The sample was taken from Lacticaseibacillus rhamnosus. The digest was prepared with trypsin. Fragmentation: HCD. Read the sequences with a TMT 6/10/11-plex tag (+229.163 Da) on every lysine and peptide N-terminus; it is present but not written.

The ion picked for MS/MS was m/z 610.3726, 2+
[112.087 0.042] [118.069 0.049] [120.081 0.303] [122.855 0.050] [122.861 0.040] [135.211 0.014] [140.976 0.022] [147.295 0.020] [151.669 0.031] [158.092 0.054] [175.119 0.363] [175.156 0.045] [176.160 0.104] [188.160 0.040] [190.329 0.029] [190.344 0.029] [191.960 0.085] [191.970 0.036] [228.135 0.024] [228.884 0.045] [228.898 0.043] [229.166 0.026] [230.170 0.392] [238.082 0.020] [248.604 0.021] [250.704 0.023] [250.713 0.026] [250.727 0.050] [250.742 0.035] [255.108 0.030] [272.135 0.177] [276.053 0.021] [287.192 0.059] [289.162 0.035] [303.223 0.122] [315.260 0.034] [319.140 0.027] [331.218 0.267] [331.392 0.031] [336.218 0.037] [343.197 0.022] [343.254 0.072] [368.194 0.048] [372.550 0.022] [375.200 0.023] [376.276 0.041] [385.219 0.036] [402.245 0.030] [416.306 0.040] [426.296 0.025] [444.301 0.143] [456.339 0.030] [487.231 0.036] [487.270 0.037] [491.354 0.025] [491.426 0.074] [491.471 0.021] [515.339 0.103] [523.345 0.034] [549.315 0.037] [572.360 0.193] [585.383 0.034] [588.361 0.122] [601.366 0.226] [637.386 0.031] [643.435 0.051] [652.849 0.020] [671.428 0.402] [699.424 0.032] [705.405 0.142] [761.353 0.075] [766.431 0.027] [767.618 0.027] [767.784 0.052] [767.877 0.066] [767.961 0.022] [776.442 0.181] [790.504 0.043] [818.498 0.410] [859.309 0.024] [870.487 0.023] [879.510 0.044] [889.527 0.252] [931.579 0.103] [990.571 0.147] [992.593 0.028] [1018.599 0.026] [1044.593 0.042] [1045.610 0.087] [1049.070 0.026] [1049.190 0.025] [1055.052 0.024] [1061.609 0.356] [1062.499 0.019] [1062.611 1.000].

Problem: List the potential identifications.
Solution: TIAGVFLNR, 0.99

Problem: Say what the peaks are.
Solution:
ion	m/z
b6	818.498
b5	671.428
tag ion	230.170
y1	175.119
immonium F	120.081
b1	331.218
y8	889.527
prec-H2O²⁺	601.366
b4	572.360
y7	776.442
y2-NH3	272.135
b2	444.301
y6	705.405
a1	303.223
b7	931.579
b3	515.339
y1-NH3	158.092
a5	643.435
a6	790.504
immonium R-NH3	112.087
a2	416.306
y4	549.315
y3-NH3	385.219
y2	289.162
y3	402.245
b2-H2O	426.296
internal-LN	228.135
internal-FLN	375.200